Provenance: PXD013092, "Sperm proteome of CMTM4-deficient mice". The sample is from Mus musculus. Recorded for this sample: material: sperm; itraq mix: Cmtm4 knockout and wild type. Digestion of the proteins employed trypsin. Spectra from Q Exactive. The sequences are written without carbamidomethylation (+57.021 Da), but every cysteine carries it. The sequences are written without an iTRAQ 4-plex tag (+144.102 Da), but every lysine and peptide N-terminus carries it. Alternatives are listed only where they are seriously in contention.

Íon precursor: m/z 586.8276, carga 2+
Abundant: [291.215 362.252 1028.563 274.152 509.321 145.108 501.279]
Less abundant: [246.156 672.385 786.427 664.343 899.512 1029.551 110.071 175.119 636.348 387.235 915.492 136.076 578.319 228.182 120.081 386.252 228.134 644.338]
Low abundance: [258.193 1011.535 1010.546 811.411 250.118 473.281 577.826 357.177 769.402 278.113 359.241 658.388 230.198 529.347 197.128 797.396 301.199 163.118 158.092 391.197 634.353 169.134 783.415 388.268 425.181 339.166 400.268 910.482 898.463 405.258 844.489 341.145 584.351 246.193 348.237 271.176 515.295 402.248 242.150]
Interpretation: ELNYFAK - 90%
Molecular formula: C50[13C]6H85N11[15N]2O14 | Error: -6.3 ppm | Matched intensity: 68% | Bond coverage: 6 of 6 | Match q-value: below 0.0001 | Protein: Phosphoglycerate kinase 1 (Pgk1, P09411) | Precursor neutral mass: 1171.641 Da
Peak annotations: {"imm(F)": 120.081, "imm(Y)": 136.076, "tag ion": 145.108, "LN internal": 228.134, "a(1)": 246.156, "NY-CO internal": 250.118, "b(1)": 274.152, "NY internal": 278.113, "y(1)": 291.215, "a(2)": 359.241, "y(2)": 362.252, "b(2)": 387.235, "LNY internal": 391.197, "NYF internal": 425.181, "a(3)": 473.281, "b(3)": 501.279, "y(3)": 509.321, "precursor-H2O++": 577.826, "precursor-NH3++": 578.319, "a(4)": 636.348, "b(4)": 664.343, "y(4)": 672.385, "y(5)-NH3": 769.402, "a(5)": 783.415, "y(5)": 786.427, "b(5)": 811.411, "y(6)": 899.512}